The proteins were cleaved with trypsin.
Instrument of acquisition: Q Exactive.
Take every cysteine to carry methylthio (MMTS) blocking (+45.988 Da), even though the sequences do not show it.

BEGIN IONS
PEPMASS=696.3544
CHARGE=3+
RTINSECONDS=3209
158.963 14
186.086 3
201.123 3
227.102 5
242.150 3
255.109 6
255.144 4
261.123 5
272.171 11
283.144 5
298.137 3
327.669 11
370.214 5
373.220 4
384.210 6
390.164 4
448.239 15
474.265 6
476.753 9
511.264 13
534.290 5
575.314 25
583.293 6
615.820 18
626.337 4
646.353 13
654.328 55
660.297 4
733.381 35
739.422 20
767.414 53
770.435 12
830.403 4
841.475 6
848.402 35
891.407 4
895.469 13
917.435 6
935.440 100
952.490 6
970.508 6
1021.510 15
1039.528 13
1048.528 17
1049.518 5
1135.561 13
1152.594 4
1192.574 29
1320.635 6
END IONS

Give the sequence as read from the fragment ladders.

Converting the precursor at m/z 696.3544 (3+) to neutral mass gives 2086.041 Da.

The y series is read from the C-terminus and starts from water plus a proton (19.018):
y2 272.171: +253.153 = maybe P + R; order not shown
y3 373.220: +101.049 = T
y4 474.265: +101.045 = T
y5 575.314: +101.049 = T
y6 646.353: +71.039 = A
y7 733.381: +87.028 = S
y8 848.402: +115.021 = D
y9 935.440: +87.038 = S
y10 1048.528: +113.088 = L/I
y11 1135.561: +87.033 = S
y12 1192.574: +57.013 = G
y13 1320.635: +128.061 = Q
Last y ion to MH+: 766.41 = a gap, not read here

b series | from N-terminus | start H+ (1.007):
b 583.293: +582.286 = a gap, not read here
b 654.328: +71.035 = A
b 767.414: +113.086 = L/I
b 895.469: +128.055 = Q
b 952.490: +57.021 = G
b 1039.528: +87.038 = S
b 1152.594: +113.066 = L/I

Putting the steps together: {582.286}ALQGSLSDSATTT{253.153}. This is not a full sequence. Read L as L or I.

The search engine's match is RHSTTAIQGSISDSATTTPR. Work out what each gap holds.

582.286 Da is RHSTT, whose residues add up to 582.287.
253.153 Da is PR, whose residues add up to 253.154.
Whole peptide: calculated 2086.040 Da, measured 2086.041.

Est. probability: 99%
Fragment ions:
int. QG	186.086
int. SI	201.123
int. IQ	242.150
y2-NH3	255.144
y2	272.171
b5-H2O 2+	283.144
b6 2+	327.669
y3	373.220
b7 2+	384.210
b8 2+	448.239
y4	474.265
b9 2+	476.753
b10-H2O 2+	511.264
y5	575.314
b5	583.293
a6	626.337
y6	646.353
b6	654.328
y7	733.381
a7	739.422
b7	767.414
y8-H2O	830.403
y8	848.402
b8	895.469
y9-H2O	917.435
y9	935.440
b9	952.490
b10-H2O	1021.510
b10	1039.528
y10	1048.528
y11	1135.561
b11	1152.594
y12	1192.574
y13	1320.635